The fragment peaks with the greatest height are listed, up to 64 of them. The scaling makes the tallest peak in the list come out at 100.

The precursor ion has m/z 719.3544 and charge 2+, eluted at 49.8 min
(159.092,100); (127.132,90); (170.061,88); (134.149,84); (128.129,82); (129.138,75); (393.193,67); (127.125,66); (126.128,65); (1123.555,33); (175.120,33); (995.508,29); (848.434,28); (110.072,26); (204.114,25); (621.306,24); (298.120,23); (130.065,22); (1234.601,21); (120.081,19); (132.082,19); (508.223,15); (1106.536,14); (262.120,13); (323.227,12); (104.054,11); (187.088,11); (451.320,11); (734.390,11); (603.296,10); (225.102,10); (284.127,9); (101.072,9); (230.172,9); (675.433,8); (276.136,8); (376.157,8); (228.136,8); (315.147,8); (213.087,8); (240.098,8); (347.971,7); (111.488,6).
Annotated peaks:
175.12,y1 +R
393.19,y3 +SM
508.22,y4 +D
621.31,y5 +L
734.39,y6 +I
848.43,y7 +N
995.51,y8 +F
1123.56,y9 +Q
315.15,b2 +WQ
603.30,y5-H2O
1106.54,y9-NH3
1234.60,y10-NH3
298.12,b2-NH3
101.07,Q immonium
104.05,M immonium
120.08,F immonium
159.09,W immonium
Rank 1: WQQFNILDSMR, 0.99
PTMs: none
Formula: C64H96N18O18S
Intensity explained: 37%
Bond coverage: 8 of 10
Source protein: CRK SH3-binding GNRP (Rapgef1, Q3UHC1)
Position in protein: 1160-1170
Taxon: Mus musculus
Measured neutral mass: 1436.694 Da
Stretches of unproven order: W1-Q2, S9-M10

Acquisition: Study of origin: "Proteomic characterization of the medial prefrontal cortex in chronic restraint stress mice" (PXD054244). Origin (species): Mus musculus. Recorded for this sample: material: medial prefrontal cortex. The protein sample was treated with trypsin for digestion. Spectrometer: Orbitrap Fusion Lumos.